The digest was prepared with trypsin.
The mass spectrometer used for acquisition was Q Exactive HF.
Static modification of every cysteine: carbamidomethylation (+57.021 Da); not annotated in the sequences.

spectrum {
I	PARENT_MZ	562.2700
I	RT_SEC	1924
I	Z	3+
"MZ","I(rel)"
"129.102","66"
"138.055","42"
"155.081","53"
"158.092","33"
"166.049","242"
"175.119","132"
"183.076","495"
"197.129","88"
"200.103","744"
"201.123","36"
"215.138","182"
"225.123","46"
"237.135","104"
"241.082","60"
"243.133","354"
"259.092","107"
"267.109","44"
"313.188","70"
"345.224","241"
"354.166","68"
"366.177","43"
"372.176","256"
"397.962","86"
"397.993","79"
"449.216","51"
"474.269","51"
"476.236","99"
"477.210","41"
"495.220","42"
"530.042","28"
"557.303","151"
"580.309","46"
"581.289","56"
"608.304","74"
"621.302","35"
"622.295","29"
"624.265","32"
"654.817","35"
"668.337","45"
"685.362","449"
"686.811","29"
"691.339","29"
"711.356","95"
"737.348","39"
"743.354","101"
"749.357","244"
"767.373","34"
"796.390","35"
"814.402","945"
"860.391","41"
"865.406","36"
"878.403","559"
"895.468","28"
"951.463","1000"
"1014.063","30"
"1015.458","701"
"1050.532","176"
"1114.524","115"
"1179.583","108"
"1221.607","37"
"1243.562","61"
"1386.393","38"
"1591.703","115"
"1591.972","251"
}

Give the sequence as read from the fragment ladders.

Neutral mass 1683.788 Da (precursor m/z 562.2700, 3+).

Stepping through the y ions from the C-terminus, beginning from water plus a proton (19.018):
y1 175.119: +156.101 = R
y3 345.224: +170.105 = perhaps A + V, or G + L/I (order unknown)
y4 474.269: +129.045 = E
y5 621.302: +147.033 = M(+15.99)
y6 749.357: +128.055 = Q
y7 878.403: +129.046 = E
y8 1015.458: +137.055 = H
y9 1114.524: +99.066 = V
y10 1243.562: +129.038 = E
Remainder from the last y ion to MH+: 441.23 = a gap (residues unknown)

Reading the b ions from the N-terminus, with a proton (1.007) as the start:
b2 200.103: +199.096 = perhaps A + Q (order unknown)
b3 313.188: +113.085 = L/I

Given the precursor mass, the b ion at 313.188 and the y ion at 1243.562 break bonds that are 129.05 apart: E

Reading, N- to C-terminus: (199.096 Da)LEEVHEQM[Oxidation]E(170.105 Da)R (unresolved stretches are given as masses). L = Leu or Ile.

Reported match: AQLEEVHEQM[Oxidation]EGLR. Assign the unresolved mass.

Gap 199.096 -> AQ (199.096)
Gap 170.105 -> GL (170.106)
Calculated mass 1683.789 Da; observed 1683.788 Da.

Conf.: 0.99
Fragment ions: 158.092: y_1-17, 175.119: y_1, 183.076: b_2-17, 200.103: b_2, 313.188: b_3, 345.224: y_3, 354.166: int. LEE-18, 366.177: y_6-18^2, 372.176: int. LEE, 474.269: y_4, 495.220: int. EEVH, 557.303: y_5-64, 621.302: y_5, 622.295: y_10^2, 685.362: y_6-64, 686.811: y_11^2, 711.356: y_12-64^2, 743.354: y_12^2, 749.357: y_6, 814.402: y_7-64, 860.391: y_7-18, 878.403: y_7, 951.463: y_8-64, 1015.458: y_8, 1050.532: y_9-64, 1114.524: y_9, 1243.562: y_10